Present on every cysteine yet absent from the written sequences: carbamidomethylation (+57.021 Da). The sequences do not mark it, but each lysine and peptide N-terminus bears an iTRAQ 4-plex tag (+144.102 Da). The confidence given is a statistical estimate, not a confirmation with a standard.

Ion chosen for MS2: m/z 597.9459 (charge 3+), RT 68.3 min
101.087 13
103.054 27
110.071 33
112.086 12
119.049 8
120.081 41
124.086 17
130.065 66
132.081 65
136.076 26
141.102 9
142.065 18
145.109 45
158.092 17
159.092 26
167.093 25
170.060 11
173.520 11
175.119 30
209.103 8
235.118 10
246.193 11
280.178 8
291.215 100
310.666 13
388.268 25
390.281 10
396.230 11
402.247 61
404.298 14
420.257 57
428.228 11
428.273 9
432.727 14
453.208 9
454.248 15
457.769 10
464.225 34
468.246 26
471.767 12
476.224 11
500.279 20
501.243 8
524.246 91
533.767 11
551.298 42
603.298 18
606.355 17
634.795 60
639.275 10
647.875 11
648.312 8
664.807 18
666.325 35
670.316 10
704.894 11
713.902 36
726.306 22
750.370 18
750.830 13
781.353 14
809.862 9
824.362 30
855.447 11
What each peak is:
mz,ion
175.119,y1
453.208,y3
524.246,y4
639.275,y5
726.306,y6
664.807,y11^2
750.830,y13^2
464.225,b3
310.666,b4^2
432.727,b6^2
468.246,b7^2
533.767,b8^2
634.795,b10^2
670.316,b11^2
158.092,y1-NH3
603.298,b4-NH3
750.370,b5-NH3
476.224,internal GDRF
112.086,Imm-R-NH3
120.081,Imm-F
136.076,Imm-Y
145.109,tag ion
Candidate peptides:
1. FGDRFPAMSDAYDR | 99%
Formula: C76[13C]3H114N21[15N]O24S
Theoretical neutral mass: 1790.8168 Da
Mass error: -0.5 ppm
Share of listed intensity explained: 37%
Backbone bonds with an ion: 10 of 13
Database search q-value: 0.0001

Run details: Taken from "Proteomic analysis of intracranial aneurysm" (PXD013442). Source organism: Homo sapiens. Digested with trypsin. MS/MS on LTQ Orbitrap, fragmentation by HCD.